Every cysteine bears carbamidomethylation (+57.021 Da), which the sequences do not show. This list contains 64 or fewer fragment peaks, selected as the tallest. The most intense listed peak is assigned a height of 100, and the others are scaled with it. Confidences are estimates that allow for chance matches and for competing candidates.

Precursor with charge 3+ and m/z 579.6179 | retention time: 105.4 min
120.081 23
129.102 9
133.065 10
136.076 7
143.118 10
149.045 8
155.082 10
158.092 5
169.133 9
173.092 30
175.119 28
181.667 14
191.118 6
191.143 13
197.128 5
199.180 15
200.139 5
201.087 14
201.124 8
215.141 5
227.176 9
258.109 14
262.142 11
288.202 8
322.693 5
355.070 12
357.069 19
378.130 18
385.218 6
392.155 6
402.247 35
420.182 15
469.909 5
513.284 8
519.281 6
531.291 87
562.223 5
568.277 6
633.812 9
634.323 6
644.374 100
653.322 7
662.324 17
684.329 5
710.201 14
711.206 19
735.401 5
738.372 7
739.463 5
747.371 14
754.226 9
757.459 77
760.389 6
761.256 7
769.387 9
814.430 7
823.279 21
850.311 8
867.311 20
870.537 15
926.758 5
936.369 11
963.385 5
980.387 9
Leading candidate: AEGLTGGDILLLENIR plus an iron(III) ion in place of three protons (+52.911 Da), site not determined (90%)
Source protein: Phosphoglycerate kinase (pgk, P9WID1)
Location: 107-122
Observed mass: 1735.832 Da
Peaks accounted for:
ion	m/z
y1	175.119
y2	288.202
y3	402.247
y4	531.291
y5	644.374
y5(2+)	322.693
y6	757.459
y7	870.537
b2	201.087
b3	258.109
b8	754.226
b9	867.311
b10	980.387
y1-NH3	158.092
y3-NH3	385.218
y4-H2O	513.284
b7-H2O	568.277
a2	173.092
internal-LT-H2O	197.128
internal-IL-CO	199.180
internal-LT	215.141
internal-IL	227.176

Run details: Species sampled: Mycobacterium tuberculosis H37Rv. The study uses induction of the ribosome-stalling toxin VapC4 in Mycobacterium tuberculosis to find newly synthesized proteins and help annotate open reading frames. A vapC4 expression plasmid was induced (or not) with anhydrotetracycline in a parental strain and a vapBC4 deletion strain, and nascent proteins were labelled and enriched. Peptides were generated by digestion with trypsin. Measured on Orbitrap Eclipse.